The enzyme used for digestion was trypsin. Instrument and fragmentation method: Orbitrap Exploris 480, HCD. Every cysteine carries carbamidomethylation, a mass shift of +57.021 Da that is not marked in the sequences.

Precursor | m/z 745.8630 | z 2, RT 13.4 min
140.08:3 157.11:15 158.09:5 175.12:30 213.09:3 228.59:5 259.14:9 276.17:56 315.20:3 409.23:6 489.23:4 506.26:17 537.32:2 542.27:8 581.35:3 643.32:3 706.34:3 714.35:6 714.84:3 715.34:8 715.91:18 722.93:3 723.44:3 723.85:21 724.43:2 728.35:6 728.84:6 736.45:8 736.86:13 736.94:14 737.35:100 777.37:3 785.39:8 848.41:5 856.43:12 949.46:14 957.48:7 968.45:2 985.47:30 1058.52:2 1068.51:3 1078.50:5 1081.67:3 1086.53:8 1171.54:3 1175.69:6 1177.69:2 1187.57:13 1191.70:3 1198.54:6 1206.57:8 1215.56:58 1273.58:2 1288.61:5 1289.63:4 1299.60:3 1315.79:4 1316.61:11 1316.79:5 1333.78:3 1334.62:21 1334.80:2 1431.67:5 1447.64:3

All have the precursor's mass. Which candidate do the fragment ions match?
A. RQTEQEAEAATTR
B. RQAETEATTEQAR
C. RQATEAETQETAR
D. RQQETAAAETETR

D; RQQETAAAETETR.

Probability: 0.99
Assignments: 175.12 is y1 | 276.17 is y2 | 506.26 is y4 | 706.34 is y6 | 777.37 is y7 | 848.41 is y8 | 949.46 is y9 | 1078.50 is y10 | 1206.57 is y11 | 1334.62 is y12 | 542.27 is b4 | 643.32 is b5 | 714.35 is b6 | 785.39 is b7 | 856.43 is b8 | 985.47 is b9 | 1086.53 is b10 | 1215.56 is b11 | 1316.61 is b12 | 157.11 is y1-H2O | 158.09 is y1-NH3 | 259.14 is y2-NH3 | 489.23 is y4-NH3 | 968.45 is b9-NH3 | 1068.51 is b10-H2O | 1198.54 is b11-NH3 | 957.48 is a9 | 1058.52 is a10 | 1187.57 is a11 | 1288.61 is a12 | 736.86 is prec-H2O²⁺ | 737.35 is prec-NH3²⁺